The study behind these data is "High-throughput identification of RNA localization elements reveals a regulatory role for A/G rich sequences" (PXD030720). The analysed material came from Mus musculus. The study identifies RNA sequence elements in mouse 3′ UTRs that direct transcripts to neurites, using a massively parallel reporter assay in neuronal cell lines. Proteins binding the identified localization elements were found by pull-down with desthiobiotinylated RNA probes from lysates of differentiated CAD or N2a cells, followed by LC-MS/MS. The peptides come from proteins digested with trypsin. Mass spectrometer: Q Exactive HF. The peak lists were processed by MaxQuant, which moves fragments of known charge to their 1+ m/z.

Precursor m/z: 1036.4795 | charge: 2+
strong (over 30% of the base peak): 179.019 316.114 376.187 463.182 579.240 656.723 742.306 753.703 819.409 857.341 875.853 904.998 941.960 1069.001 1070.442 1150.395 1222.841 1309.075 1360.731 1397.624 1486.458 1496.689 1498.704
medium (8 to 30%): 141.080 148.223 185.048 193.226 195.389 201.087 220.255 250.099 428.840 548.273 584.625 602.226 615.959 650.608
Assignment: AEDFIVDVINVDYGMEDK
Assignment confidence: 0.99
Other candidates: none
Chemical formula: C91H138N20O33S; Calculated mass: 2070.9456 Da; Precursor mass error: -0.6 ppm; Backbone bonds with an ion: 9 of 17; Species: Mus musculus; Order not shown by the fragments: A1-E2, D7-I9, N10-V11, G14-K18
Ions assigned: 201.087 b2; 316.114 b3; 376.187 int. DFI; 463.182 b4; 579.240 y5; 742.306 y6; 857.341 y7; 1070.442 y9; 1397.624 y12; 1496.689 y13